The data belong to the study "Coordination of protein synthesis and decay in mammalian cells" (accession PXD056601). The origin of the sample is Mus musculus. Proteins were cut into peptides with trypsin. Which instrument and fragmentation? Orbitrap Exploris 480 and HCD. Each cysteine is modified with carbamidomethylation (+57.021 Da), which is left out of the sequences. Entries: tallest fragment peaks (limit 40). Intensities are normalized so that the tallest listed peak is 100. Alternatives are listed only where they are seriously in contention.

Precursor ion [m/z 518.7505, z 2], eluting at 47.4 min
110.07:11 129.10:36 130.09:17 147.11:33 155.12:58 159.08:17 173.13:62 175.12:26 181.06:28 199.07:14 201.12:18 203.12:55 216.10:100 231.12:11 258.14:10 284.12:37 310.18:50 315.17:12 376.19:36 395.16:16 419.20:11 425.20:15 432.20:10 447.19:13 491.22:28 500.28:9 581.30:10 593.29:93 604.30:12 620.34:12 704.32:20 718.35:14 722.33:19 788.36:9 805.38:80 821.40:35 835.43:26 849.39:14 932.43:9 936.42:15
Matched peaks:
ion	m/z
y(1) +K	147.11
y(2) +Y	310.18
y(3) +D	425.20
y(5) +PA	593.29
y(6) +E	722.33
y(7) +V	821.40
b(2) +SQ	216.10
b(3) +V	315.17
y(1)-18	129.10
y(1)-17	130.09
y(6)-18	704.32
y(8)-17	932.43
b(2)-17	199.07
int PAD	284.12
int PADY	447.19
Leading candidate: SQVEPADYK
How sure: 99%
Alternative assignments: none
Theoretical neutral mass: 1035.4873 Da
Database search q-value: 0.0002
Protein match: Phosphatidylinositol transfer protein beta isoform (Pitpnb, P53811)
Location: 147-155
Order taken from the database: S1-Q2, P5-A6
Looks chimeric with: VMSNLDSNR (2+), giving y(1) 175.12, b(2) 231.12, y(3) 376.19, y(4) 491.22, y(5) 604.30, y(6) 718.35, y(7) 805.38, y(8) 936.42